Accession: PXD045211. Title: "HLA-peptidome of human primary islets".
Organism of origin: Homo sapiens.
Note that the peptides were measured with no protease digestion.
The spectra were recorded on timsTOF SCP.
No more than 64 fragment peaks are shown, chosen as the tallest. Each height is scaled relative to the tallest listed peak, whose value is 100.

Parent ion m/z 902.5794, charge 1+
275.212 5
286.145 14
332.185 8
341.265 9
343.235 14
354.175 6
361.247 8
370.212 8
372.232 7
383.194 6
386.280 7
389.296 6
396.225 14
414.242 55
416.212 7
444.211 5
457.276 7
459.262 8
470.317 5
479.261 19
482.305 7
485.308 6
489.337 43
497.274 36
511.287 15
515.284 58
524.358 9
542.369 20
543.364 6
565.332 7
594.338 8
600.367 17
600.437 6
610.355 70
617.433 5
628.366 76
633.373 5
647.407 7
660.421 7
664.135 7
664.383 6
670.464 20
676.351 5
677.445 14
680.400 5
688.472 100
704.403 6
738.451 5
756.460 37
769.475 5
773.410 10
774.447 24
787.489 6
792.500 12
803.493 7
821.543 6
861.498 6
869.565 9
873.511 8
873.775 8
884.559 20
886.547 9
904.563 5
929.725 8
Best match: VDAKTLKK, probability 99%
Chemical formula: C40H75N11O12 | Calculated monoisotopic mass: 901.5597 Da | Precursor error: +13.8 ppm | Backbone bonds with an ion: 7 of 7 | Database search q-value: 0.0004 | Protein's organism: Homo sapiens | Measured neutral mass: 901.572 Da
Identified fragments:
688.472: y6
628.366: b6
610.355: b6-H2O
515.284: b5
414.242: b4
489.337: y4
756.460: b7
497.274: b5-H2O
670.464: y6-H2O
884.559: precursor-H2O
600.367: a6
286.145: b3
343.235: int KTL
396.225: b4-H2O
803.493: y7
416.212: int DAKT
617.433: y5
275.212: y2
738.451: b7-H2O